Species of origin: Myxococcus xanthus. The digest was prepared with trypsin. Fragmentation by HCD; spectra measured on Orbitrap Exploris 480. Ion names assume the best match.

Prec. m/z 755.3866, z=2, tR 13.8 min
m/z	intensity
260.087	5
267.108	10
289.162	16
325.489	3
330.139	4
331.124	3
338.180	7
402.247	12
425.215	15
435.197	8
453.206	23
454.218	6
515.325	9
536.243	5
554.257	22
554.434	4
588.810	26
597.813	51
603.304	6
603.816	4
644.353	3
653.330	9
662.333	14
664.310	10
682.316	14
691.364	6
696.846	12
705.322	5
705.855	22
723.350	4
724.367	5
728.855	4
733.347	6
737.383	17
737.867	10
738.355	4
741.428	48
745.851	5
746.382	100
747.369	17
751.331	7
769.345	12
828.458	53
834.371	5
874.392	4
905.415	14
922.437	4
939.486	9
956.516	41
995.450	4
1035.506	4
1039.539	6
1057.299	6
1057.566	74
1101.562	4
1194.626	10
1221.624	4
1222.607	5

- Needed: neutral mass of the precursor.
  1508.759 Da, i.e. (m/z − 1.00728) × 2.

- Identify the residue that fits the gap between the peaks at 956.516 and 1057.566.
  The distance between the peaks is 101.050, which fits the residue mass of threonine (T), 101.048.

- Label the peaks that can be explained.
  internal EH = 267.108 | y3 = 289.162 | y4 = 402.247 | a4 = 425.215 | b4-18 = 435.197 | b4 = 453.206 | y5 = 515.325 | b5-18 = 536.243 | b5 = 554.257 | y11-18^2+ = 588.810 | y11^2+ = 597.813 | y12-18^2+ = 653.330 | y12^2+ = 662.333 | b6-18 = 664.310 | b6 = 682.316 | y13-18^2+ = 696.846 | y13^2+ = 705.855 | y7 = 741.428 | precursor-18^2+ = 746.382 | b7-18 = 751.331 | b7 = 769.345 | y8 = 828.458 | y9-17 = 939.486 | y9 = 956.516 | b9 = 995.450 | y10-18 = 1039.539 | y10 = 1057.566 | y11 = 1194.626 | b11 = 1221.624

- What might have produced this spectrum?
  VSEHTQSPEILGGR 0.99